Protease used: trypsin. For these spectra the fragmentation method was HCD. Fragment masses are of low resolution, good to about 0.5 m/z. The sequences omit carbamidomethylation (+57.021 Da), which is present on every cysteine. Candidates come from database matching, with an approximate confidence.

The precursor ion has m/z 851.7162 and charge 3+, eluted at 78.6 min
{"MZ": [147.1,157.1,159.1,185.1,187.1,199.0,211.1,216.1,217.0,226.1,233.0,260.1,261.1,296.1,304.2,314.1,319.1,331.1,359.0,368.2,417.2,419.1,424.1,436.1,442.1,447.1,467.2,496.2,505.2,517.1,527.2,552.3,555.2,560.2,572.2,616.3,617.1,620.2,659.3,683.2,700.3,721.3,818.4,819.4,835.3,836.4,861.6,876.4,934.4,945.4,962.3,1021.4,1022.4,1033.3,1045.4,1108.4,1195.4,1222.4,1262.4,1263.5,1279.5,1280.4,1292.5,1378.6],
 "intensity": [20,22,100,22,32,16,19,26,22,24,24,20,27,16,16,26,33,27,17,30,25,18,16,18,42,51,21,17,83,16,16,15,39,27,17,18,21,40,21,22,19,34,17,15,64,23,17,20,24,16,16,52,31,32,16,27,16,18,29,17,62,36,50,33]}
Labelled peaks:
147.1 y1
319.1 y3
505.2 y4
620.2 y5
721.3 y6
835.3 y7
1021.4 y8
1108.4 y9
555.2 y9++
1222.4 y10
1279.5 y11
1378.6 y12
157.1 b2
616.3 b6
876.4 b8
818.4 y7-NH3
1262.4 y11-NH3
1045.4 b9-NH3
159.1 Imm-W
836.4 y7 iso1
1022.4 y8 iso1
1263.5 y11-NH3 iso1
1280.4 y11 iso1
Assignment: GVENDTPYWLVGNSWNTDWGDK (99%)
Monoisotopic mass: 2552.1244 Da
Error: +0.9 ppm
Intensity explained: 47%
Cleavage: one end was not made by the enzyme